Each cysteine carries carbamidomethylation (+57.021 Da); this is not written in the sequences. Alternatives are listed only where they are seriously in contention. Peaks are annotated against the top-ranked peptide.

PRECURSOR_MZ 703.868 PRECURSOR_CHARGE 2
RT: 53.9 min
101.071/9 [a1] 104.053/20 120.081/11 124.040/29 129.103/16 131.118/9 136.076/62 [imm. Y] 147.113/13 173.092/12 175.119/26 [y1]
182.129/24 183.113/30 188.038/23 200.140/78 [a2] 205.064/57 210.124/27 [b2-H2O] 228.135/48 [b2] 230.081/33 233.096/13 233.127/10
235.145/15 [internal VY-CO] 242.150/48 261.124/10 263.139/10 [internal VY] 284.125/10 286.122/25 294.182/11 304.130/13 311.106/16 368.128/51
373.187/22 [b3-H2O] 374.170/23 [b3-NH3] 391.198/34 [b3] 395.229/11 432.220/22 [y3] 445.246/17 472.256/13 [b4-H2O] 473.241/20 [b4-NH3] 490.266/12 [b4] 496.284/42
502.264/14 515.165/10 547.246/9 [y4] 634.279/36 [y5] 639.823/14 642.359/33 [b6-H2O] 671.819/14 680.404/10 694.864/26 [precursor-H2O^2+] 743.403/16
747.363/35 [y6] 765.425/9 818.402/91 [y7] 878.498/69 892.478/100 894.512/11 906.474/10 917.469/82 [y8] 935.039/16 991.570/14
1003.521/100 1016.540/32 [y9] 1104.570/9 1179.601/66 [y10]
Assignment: QVYVVALSDQER
Chance of being right: 99%
Elemental formula: C61H99N17O21
Theoretical neutral mass: 1405.7201 Da
Bonds covered: 9 of 11
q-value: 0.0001
Taxon: Ectocarpus siliculosus
Precursor neutral mass: 1405.721 Da
Stretches of unproven order: Q1-V2, Q10-E11
Likely also present: GM[+15.9949]YM[+15.9949]PDAITTFK, 2+, precursor 703.82. Ions: y1 147.113, b2 205.064, y2 294.182, b3 368.128, y3 395.229, b4 515.165, y8 892.478

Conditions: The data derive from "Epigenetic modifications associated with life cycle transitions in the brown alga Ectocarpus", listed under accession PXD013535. The analysed material came from Ectocarpus siliculosus. Sample conditions: strain: Ec32; material: histones from isolated nuclei; extract: acid-extracted histones, SDS-PAGE gel band, protease digest. The protein sample was treated with trypsin for digestion. The fragmentation method was HCD, and the measurements were made on Q Exactive HF-X.